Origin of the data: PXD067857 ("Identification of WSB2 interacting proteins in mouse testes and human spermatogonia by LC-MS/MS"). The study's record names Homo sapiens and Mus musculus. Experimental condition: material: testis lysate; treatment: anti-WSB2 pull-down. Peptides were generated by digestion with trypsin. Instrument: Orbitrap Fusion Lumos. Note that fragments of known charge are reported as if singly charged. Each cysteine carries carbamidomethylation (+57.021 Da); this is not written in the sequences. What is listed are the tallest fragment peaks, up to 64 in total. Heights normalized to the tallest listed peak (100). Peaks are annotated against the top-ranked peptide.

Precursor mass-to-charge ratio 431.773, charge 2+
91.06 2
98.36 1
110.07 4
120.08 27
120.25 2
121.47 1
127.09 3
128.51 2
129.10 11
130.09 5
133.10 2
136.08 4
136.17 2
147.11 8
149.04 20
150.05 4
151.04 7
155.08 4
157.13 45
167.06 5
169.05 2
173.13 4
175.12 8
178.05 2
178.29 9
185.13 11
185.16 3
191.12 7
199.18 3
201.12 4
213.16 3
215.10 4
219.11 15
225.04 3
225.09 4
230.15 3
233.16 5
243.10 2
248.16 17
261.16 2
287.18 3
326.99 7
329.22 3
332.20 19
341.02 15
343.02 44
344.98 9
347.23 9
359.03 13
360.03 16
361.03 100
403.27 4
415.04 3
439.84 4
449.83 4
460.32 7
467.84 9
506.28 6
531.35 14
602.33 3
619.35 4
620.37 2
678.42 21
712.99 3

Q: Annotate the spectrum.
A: {"147.11": "y1 +K", "248.16": "y2 +T", "347.23": "y3 +V", "460.32": "y4 +L", "531.35": "y5 +A", "678.42": "y6 +F", "185.13": "b2 +AL", "332.20": "b3 +F", "129.10": "y1-18", "130.09": "y1-17", "230.15": "y2-18", "329.22": "y3-18", "157.13": "a2", "120.08": "Imm-F"}

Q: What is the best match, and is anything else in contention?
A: ALFALVTK 99%

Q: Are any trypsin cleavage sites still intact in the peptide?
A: Missed cleavages: none.